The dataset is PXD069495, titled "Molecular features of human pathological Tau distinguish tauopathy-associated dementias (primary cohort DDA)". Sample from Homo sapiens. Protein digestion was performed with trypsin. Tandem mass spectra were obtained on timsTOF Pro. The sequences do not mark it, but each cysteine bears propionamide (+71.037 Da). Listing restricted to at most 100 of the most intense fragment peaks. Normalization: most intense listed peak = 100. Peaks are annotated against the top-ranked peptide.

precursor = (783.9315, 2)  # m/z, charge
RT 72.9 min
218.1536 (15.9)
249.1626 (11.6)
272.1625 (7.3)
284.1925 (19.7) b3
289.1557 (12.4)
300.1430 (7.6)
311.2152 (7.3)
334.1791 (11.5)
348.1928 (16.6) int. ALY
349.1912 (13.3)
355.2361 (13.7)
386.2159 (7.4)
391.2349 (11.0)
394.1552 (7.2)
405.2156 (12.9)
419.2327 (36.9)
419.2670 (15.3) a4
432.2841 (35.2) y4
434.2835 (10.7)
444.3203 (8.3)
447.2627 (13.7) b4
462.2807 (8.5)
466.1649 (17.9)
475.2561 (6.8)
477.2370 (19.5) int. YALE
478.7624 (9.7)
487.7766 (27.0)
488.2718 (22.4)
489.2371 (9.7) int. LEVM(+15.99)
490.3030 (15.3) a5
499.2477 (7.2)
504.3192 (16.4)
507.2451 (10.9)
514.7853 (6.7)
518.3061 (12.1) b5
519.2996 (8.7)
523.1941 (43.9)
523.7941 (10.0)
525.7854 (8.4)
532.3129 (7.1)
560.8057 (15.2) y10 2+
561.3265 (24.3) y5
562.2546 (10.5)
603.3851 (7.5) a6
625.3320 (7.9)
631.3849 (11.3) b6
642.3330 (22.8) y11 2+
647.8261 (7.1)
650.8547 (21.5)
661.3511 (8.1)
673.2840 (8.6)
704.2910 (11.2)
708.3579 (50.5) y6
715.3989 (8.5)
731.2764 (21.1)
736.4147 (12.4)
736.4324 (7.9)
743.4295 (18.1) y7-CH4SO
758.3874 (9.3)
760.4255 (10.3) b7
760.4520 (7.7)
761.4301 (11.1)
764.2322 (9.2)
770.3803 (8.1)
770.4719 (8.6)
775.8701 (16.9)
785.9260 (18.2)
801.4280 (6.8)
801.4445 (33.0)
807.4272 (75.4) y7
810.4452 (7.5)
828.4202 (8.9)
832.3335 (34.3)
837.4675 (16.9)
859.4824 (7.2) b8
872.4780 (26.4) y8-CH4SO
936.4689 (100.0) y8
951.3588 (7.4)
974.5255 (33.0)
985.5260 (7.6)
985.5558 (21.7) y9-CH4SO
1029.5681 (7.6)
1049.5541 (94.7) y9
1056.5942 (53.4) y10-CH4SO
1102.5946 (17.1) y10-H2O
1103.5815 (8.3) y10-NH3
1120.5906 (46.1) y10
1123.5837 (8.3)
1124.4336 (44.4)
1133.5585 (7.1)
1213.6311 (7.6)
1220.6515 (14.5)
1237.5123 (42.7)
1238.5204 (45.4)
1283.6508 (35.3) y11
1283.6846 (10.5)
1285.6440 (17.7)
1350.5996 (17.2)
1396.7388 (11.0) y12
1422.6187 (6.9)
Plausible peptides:
#1 VALYALEVM(+15.99)ESVVK (0.99)
Modifications: oxidation on M9
Elemental formula: C71H119N15O22S
Precursor mass error: +7.0 ppm
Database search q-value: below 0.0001
Measured neutral mass: 1565.848 Da
Cleavage: one end was not made by the enzyme
Residues whose order the peaks leave open: V1-A2, S11-K14